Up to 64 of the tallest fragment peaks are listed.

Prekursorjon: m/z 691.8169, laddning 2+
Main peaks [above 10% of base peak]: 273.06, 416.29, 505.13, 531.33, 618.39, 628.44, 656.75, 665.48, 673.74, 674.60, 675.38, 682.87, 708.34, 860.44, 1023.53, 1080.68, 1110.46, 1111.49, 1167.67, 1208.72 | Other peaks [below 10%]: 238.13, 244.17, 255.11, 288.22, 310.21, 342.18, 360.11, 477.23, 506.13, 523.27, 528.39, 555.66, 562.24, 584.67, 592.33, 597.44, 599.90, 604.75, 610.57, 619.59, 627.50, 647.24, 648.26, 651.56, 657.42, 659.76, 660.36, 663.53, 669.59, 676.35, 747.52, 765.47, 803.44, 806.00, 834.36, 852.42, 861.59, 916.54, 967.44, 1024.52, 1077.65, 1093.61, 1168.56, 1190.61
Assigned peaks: 288.22: y2 | 416.29: y3 | 531.33: y4 | 618.39: y5 | 675.38: y6 | 803.44: y7 | 860.44: y8 | 1023.53: y9 | 1110.46: y10 | 273.06: b2 | 360.11: b3 | 523.27: b4 | 708.34: b6 | 765.47: b7 | 852.42: b8 | 967.44: b9 | 657.42: y6-H2O | 1093.61: y10-NH3 | 255.11: b2-H2O | 342.18: b3-H2O | 505.13: b4-H2O | 562.24: b5-H2O | 834.36: b8-H2O | 1190.61: b11-H2O | 682.87: precursor-H2O^2 | 619.59: y5 iso1 | 676.35: y6 iso1 | 861.59: y8 iso1 | 1024.52: y9 iso1 | 1111.49: y10 iso1
Candidate: [+57.0215]-SQSYGQGSDQIR 50%

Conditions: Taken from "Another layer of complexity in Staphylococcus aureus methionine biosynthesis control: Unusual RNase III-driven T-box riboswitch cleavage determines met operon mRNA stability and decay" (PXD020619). The biological material was derived from Staphylococcus aureus subsp. aureus str. Newman. Experimental condition: strain: Newman; material: cells; medium: chemically defined medium without methionine; treatment: methionine addition after methionine deprivation; dose: 10 mM methionine; time: 60 min after methionine addition; method: Orbitrap Elite, label-free. Proteolysis: trypsin. The method of fragmentation was CID. Fragment m/z values are accurate only to about 0.5.